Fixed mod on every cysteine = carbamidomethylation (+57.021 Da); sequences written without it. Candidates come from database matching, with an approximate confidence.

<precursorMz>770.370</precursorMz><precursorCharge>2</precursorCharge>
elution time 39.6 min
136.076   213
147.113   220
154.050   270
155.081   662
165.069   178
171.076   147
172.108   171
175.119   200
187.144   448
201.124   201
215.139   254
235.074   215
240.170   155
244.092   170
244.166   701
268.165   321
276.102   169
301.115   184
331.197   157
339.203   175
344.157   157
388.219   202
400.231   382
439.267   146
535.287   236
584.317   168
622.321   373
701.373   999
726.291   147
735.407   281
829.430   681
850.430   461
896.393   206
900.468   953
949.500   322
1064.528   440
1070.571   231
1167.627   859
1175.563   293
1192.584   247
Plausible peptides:
1. ISM(+15.99)QDVDLSFGSPK: 99%
PTMs: oxidation on M3; Monoisotopic mass: 1538.7287 Da; Bonds covered: 12 of 13; Neutral mass: 1538.725 Da
Identified fragments: 147.113 y1, 244.166 y2, 331.197 y3, 388.219 y4, 535.287 y5, 622.321 y6, 735.407 y7, 850.430 y8, 949.500 y9, 1064.528 y10, 1192.584 y11, 201.124 b2, 1175.563 y11-NH3

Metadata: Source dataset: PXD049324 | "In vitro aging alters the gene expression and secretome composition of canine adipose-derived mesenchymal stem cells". The sample was prepared from Canis lupus familiaris. Experimental condition: strain: adipose-derived mesenchymal stem cells; material: secretome (conditioned culture medium); health: healthy donor; medium: serum-free DMEM low glucose, 48 h; extract: TCA/deoxycholate protein precipitation, trypsin digest. The digesting enzyme was trypsin. Mass spectrometer used: Q Exactive Plus.